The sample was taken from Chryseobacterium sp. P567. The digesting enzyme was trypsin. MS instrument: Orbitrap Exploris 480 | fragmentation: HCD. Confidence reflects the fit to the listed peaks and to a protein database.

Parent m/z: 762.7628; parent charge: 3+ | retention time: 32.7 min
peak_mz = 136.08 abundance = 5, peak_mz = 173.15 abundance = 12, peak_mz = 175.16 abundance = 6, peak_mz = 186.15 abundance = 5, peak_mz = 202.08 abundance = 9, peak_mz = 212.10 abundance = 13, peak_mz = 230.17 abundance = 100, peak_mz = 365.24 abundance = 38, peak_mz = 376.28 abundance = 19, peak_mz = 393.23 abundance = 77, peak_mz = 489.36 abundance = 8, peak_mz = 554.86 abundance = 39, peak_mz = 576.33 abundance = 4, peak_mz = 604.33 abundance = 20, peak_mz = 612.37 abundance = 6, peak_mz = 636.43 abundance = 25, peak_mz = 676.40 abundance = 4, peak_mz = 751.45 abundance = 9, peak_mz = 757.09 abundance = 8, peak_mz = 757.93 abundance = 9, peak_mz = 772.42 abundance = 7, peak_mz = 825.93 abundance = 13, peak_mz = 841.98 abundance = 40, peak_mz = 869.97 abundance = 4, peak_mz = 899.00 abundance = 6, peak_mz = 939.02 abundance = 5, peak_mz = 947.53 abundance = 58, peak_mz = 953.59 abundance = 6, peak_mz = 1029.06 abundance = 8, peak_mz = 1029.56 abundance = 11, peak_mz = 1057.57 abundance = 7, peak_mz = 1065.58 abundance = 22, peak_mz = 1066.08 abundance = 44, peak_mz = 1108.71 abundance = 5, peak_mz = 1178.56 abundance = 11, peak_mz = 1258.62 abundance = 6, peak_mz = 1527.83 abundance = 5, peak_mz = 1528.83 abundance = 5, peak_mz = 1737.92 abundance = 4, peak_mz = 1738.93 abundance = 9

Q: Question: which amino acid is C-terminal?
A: Lysine, K.

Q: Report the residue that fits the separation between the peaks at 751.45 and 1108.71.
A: Peak-to-peak difference 357.26; matches lysine (K) with a TMT 6/10/11-plex tag, residue mass 357.26.

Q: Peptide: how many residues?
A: Residues: 13.

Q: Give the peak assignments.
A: 136.08 imm Y, 212.10 int. PN, 230.17 intact tag, 365.24 a1, 376.28 y1, 393.23 b1, 489.36 y2, 554.86 y5++, 576.33 a3, 604.33 b3, 612.37 y6++, 636.43 y3, 676.40 y7++, 751.45 y4, 757.09 precursor-NH3+++, 757.93 y8++, 772.42 b5, 825.93 b10++, 841.98 y10++, 899.00 y11++, 939.02 y12-NH3++, 947.53 y12++, 1108.71 y5, 1178.56 b8

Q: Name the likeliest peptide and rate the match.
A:
- [+229.1629]-YPNPAYQDK[+229.1629]DFLK[+229.1629], firm